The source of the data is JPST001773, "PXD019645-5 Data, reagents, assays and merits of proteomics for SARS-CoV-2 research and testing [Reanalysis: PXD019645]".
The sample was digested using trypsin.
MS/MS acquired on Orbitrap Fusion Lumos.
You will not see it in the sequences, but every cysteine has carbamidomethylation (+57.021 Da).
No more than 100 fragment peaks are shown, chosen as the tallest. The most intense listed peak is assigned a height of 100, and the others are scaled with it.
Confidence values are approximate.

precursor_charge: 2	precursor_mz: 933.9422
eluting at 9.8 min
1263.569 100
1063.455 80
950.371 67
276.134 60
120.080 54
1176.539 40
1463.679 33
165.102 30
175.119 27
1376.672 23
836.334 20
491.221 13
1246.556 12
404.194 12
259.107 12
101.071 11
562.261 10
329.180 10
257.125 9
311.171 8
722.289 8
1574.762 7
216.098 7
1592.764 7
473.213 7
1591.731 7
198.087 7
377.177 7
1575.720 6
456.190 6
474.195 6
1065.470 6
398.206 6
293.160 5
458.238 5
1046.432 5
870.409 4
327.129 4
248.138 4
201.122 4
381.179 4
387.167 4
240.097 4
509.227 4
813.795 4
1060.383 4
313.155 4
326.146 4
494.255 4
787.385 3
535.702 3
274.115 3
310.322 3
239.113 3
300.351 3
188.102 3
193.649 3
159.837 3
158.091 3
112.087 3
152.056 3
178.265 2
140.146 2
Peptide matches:
* FQQSLSIINNCANSDR (confidence 99%)
Modifications: only the fixed ones
Theoretical neutral mass: 1865.8690 Da
Cleavages seen: 13 of 15
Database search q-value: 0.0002
Peak identities: 1263.569 y11, 1063.455 y9, 950.371 y8, 276.134 b2, 120.080 imm. F, 1176.539 y10, 1463.679 y13, 175.119 y1, 1376.672 b12, 836.334 y7, 491.221 b4, 1246.556 y11-NH3, 404.194 b3, 259.107 b2-NH3, 101.071 imm. Q, 562.261 y5, 329.180 internal QSL, 257.125 internal QQ, 311.171 internal QSL-H2O, 722.289 y6, 216.098 internal QS, 473.213 b4-H2O, 1591.731 y14, 198.087 internal QS-H2O, 377.177 y3, 474.195 b4-NH3, 1046.432 y9-NH3, 248.138 a2, 201.122 internal SL, 387.167 b3-NH3, 787.385 b7-NH3, 188.102 internal QS-CO, 158.091 y1-NH3, 112.087 imm. R-NH3